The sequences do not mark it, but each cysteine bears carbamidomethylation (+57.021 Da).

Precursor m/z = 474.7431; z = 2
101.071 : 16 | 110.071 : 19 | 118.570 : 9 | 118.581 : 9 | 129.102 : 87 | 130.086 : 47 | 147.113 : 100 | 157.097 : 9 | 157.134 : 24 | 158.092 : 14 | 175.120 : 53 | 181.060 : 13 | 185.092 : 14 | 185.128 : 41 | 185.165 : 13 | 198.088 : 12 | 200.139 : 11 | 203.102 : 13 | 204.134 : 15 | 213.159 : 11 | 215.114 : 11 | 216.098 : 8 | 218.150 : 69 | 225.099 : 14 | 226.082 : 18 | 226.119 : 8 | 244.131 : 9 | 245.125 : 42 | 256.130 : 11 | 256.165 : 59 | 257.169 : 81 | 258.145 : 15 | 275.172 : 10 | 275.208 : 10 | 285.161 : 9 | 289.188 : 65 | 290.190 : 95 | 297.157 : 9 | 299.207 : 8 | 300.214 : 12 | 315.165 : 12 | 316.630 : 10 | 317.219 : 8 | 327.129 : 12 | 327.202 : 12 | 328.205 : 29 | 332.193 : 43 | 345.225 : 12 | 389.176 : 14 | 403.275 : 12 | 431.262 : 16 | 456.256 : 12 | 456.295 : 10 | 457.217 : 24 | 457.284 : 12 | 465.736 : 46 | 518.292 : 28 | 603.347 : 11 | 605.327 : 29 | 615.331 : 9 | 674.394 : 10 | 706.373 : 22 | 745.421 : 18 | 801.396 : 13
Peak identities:
101.071 a1
129.102 y1-H2O
130.086 y1-NH3
147.113 y1
215.114 a2
225.099 b2-H2O
226.082 b2-NH3
226.119 int. SVG-H2O
244.131 int. SVG
258.145 y2-NH3
275.172 y2
315.165 y3-NH3
327.129 b3-NH3
332.193 y3
431.262 y4
465.736 precursor-H2O²⁺
518.292 y5
605.327 y6
706.373 y7
Suggested sequence: QNTSSVGQK
Confidence: confident
Other contenders: none
Calculated monoisotopic mass: 947.4672 Da
Backbone bonds with an ion: 7 of 8

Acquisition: Organisms in this study: Homo sapiens and Mus musculus. Sample conditions: material: pancreatic islets. Cleavage enzyme: trypsin. How were the spectra acquired? On Q Exactive, using HCD.